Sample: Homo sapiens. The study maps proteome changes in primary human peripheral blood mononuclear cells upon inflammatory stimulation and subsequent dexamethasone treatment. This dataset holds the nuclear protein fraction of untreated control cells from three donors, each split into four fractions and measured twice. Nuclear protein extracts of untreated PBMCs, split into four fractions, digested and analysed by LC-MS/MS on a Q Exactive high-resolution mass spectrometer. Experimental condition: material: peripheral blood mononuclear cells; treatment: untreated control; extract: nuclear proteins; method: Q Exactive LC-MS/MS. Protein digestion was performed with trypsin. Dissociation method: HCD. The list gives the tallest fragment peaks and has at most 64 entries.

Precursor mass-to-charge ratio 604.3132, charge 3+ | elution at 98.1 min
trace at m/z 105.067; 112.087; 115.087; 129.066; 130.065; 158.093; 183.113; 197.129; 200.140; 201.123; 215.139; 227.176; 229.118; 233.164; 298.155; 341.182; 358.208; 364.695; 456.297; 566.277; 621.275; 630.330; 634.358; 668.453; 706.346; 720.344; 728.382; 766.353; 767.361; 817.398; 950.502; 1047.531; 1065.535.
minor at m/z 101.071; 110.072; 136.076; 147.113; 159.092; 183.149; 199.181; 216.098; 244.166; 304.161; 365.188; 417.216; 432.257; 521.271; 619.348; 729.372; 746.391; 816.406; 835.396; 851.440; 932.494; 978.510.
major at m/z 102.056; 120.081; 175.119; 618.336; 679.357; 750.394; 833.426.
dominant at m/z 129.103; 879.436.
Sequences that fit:
- LFRFDAEVSQWKER (confidence 0.99)
PTMs: none
Chemical formula: C83H123N23O23
Calculated mass: 1809.9162 Da
Mass error: +0.9 ppm
Intensity explained: 63%
Cleavages seen: 9 of 13
Measured neutral mass: 1809.918 Da
Order not fixed by the main ion series: L1-D5
Explained peaks: y1 = 175.119, y2 = 304.161, y3 = 432.257, y4 = 618.336, y5 = 746.391, y6 = 833.426, y6^2 = 417.216, y7 = 932.494, b5 = 679.357, b6 = 750.394, b7 = 879.436, b8 = 978.510, b9 = 1065.535, y1-17 = 158.093, y5-18 = 728.382, y5-17 = 729.372, y5-18^2 = 364.695, y5-17^2 = 365.188, y6-17 = 816.406, b9-18 = 1047.531, a2 = 233.164, a7 = 851.440, int EV-28 = 201.123, int SQ = 216.098, int EV = 229.118, imm(Q) = 101.071, imm(E) = 102.056, imm(R-17) = 112.087, imm(F) = 120.081, imm(W) = 159.092